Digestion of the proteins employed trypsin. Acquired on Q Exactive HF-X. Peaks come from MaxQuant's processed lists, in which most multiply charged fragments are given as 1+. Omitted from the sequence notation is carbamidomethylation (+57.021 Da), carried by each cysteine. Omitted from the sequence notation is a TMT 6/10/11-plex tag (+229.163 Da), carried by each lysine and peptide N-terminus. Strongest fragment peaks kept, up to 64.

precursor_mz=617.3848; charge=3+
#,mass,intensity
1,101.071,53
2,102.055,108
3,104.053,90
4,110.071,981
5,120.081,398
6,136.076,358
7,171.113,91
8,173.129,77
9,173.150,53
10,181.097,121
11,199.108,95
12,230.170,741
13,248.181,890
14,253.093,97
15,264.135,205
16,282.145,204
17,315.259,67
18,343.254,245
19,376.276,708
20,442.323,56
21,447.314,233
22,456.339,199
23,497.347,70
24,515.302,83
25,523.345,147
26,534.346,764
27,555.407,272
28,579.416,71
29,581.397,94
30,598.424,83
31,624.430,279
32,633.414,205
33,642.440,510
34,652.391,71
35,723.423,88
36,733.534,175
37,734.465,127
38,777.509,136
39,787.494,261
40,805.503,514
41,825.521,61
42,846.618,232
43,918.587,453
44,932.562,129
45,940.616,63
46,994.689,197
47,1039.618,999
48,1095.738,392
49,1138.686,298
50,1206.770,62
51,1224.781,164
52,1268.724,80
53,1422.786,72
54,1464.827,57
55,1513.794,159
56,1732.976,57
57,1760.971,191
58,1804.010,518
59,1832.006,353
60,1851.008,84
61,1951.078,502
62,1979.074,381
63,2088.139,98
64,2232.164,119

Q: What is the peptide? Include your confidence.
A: LLVSYLPTTVSAK, probability 99%

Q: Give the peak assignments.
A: [(136.076, "Y immonium"), (230.170, "cleaved tag"), (315.259, "a1"), (343.254, "b1"), (376.276, "y1"), (447.314, "y2"), (456.339, "b2"), (534.346, "y3"), (555.407, "b3"), (624.430, "b4-H2O"), (633.414, "y4"), (642.440, "b4"), (734.465, "y5"), (777.509, "a5"), (787.494, "b5-H2O"), (805.503, "b5"), (918.587, "b6"), (932.562, "y7")]

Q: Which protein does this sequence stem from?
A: Calcium-activated chloride channel regulator 2 (CLCA2, Q9UQC9), residues 375 to 387.

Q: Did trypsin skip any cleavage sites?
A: Missed sites: 0.

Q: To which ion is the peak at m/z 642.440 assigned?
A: Ion b4 is the peak at m/z 642.440: the first 4 residues (LLVS), charge 1+.

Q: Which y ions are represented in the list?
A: y1, y2, y3, y4, y5 and y7.